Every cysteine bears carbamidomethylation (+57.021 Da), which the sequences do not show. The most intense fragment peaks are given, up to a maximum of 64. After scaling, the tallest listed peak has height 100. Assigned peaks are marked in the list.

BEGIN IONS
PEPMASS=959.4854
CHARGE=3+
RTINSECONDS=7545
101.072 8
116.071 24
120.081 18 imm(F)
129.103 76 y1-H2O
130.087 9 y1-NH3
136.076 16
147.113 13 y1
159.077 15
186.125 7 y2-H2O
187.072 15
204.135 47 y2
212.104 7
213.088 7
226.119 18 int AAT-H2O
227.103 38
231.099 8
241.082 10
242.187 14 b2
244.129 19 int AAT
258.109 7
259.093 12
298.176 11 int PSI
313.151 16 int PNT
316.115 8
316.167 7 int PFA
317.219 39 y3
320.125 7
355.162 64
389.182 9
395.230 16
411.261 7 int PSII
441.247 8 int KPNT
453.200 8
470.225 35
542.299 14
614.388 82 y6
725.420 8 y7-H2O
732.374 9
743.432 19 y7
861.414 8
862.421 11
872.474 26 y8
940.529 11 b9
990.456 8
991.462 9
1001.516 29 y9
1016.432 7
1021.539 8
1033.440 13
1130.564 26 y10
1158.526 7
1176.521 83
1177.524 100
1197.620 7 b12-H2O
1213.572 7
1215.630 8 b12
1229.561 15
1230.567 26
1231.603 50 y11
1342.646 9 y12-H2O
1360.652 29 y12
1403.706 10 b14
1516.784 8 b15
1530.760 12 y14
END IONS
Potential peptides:
1. LKPNTPFAATSSMGLETEEQ(+0.98)EPSIIGK | confident
PTMs: deamidation on Q20
Formula: C125H202N30O45S
Precursor error: +6.3 ppm
From protein: Protein-glutamine gamma-glutamyltransferase E (TGM3, Q08188)

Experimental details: This sample is of Homo sapiens origin. The study compares the metaproteome (human and bacterial proteins) of chewing-stimulated saliva from patients with periodontitis, patients with dental caries and orally healthy individuals, with 10 subjects per group. Each saliva sample was analysed once by shotgun proteomics. Recorded for this sample: material: stimulated saliva; extract: LysC and trypsin digest; method: nano-LC C18 reversed phase, Q Exactive HF, top12 DDA HCD. The peptides come from proteins digested with trypsin. The fragmentation method was HCD.